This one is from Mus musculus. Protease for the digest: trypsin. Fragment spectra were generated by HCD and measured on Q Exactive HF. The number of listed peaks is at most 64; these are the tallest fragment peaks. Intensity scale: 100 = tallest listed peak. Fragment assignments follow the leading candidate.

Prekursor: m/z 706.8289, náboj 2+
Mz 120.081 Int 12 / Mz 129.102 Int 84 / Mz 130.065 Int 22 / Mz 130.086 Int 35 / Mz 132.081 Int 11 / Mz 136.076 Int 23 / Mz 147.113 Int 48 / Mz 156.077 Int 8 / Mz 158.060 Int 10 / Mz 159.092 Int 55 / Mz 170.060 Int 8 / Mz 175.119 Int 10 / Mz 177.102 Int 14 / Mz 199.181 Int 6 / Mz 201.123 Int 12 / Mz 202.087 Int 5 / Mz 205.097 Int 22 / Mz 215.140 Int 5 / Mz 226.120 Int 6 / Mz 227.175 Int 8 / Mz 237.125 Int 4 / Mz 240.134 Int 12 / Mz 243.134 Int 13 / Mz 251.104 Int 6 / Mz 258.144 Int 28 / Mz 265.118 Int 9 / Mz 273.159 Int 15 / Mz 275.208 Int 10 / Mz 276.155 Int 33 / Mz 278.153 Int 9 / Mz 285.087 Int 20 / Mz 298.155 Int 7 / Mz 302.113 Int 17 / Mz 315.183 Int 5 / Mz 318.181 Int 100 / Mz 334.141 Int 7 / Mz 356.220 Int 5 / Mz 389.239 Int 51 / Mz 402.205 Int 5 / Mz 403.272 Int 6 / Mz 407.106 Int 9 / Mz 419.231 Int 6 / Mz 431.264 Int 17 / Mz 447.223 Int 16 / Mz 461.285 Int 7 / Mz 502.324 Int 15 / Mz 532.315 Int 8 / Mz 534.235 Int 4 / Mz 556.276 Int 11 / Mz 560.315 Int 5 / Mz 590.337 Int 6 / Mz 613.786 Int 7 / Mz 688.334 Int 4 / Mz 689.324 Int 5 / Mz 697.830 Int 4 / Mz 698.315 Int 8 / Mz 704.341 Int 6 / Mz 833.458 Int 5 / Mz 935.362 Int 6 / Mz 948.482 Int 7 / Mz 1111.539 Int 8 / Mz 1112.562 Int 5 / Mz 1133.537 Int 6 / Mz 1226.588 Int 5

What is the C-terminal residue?
K, lysine.

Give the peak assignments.
147.113 -> y1 +K | 275.208 -> y2 +K | 461.285 -> y3 +W | 590.337 -> y4 +E | 833.458 -> y6 +KN(+0.98) | 948.482 -> y7 +D | 1111.539 -> y8 +Y | 556.276 -> y8^2+ | 1226.588 -> y9 +D | 613.786 -> y9^2+ | 302.113 -> b2 +WD | 129.102 -> y1-H2O | 130.086 -> y1-NH3 | 688.334 -> y5-NH3 | 697.830 -> parent-H2O^2+ | 698.315 -> parent-NH3^2+ | 136.076 -> immonium Y | 159.092 -> immonium W

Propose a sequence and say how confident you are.
- WDYDKN(+0.98)EWKK | 98%

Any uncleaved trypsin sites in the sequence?
Missed sites: 2, after K5 and K9.